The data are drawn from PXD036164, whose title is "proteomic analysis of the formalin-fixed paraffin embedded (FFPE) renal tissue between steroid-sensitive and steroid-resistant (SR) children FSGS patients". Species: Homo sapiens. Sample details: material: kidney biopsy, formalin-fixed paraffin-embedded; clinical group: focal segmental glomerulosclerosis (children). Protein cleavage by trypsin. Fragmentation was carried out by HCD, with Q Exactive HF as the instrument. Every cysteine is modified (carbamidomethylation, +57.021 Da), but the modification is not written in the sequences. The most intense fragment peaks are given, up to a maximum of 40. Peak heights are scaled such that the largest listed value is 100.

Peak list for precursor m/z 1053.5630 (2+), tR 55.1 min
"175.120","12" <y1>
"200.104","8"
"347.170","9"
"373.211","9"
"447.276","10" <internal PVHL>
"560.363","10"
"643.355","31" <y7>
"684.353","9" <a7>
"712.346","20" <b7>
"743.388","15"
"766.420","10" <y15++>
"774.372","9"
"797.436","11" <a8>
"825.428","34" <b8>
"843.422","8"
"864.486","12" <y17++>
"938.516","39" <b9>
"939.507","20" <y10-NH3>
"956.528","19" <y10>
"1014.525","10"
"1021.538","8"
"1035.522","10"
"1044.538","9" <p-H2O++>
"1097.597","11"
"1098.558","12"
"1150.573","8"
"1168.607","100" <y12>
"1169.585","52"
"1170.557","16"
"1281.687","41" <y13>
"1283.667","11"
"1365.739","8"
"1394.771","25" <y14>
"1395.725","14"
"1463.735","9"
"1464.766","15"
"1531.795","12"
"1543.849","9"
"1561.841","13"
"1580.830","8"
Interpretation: SSGFPVHLLPDIAEPGSVAGR
P(correct): 0.90
Other contenders: none found
Chemical formula: C94H148N26O29 | Calculated monoisotopic mass: 2105.0906 Da | Precursor error: +9.9 ppm | Matched intensity: 58% | From protein: Sedoheptulokinase (SHPK, Q9UHJ6) | Protein positions: 219-239 | Observed mass: 2105.111 Da